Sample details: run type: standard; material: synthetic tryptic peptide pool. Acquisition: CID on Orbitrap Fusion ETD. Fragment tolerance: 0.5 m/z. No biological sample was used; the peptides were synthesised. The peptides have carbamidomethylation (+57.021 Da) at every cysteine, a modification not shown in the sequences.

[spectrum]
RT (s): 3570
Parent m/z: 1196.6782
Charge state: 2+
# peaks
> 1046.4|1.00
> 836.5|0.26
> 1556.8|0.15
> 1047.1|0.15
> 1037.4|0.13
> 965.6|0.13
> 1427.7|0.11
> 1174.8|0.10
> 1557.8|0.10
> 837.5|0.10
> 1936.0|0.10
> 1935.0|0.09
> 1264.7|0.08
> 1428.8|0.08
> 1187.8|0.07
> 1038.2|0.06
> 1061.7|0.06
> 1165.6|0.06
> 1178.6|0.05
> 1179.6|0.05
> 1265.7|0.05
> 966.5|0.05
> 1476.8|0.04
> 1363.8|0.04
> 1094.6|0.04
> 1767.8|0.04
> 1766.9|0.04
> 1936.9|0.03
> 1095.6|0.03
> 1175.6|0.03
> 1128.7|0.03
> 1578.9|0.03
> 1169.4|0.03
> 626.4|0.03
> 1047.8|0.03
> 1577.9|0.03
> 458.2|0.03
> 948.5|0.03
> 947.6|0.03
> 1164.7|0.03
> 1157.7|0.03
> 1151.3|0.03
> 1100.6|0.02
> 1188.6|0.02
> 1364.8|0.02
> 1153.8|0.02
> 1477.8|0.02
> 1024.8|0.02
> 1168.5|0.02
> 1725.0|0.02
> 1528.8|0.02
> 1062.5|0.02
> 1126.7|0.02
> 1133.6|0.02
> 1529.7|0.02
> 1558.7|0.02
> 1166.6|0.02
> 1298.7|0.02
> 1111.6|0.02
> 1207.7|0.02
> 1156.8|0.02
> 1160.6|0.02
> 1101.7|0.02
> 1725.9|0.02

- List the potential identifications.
  WDRPLFTLVGLEEPLPLAGIR (0.99)

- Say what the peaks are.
  458.2 is b3 | 626.4 is y6 | 836.5 is y8 | 837.5 is y8 isotope | 947.6 is y9-H2O | 948.5 is y9-NH3 | 965.6 is y9 | 966.5 is y9 isotope | 1046.4 is y19^2+ | 1094.6 is y10 | 1095.6 is y10 isotope | 1100.6 is a9 | 1111.6 is b9-NH3 | 1128.7 is b9 | 1157.7 is a10 | 1187.8 is prec-H2O^2+ | 1264.7 is y12 | 1265.7 is y12 isotope | 1298.7 is b11 | 1363.8 is y13 | 1364.8 is y13 isotope | 1427.7 is b12 | 1428.8 is b12 isotope | 1476.8 is y14 | 1477.8 is y14 isotope | 1528.8 is a13 | 1556.8 is b13 | 1557.8 is b13 isotope | 1577.9 is y15 | 1578.9 is y15 isotope | 1725.0 is y16 | 1725.9 is y16 isotope | 1766.9 is b15 | 1767.8 is b15 isotope | 1935.0 is y18 | 1936.0 is y18 isotope

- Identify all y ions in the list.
  y6, y8, y9, y10, y12, y13, y14, y15, y16, y18 and y19.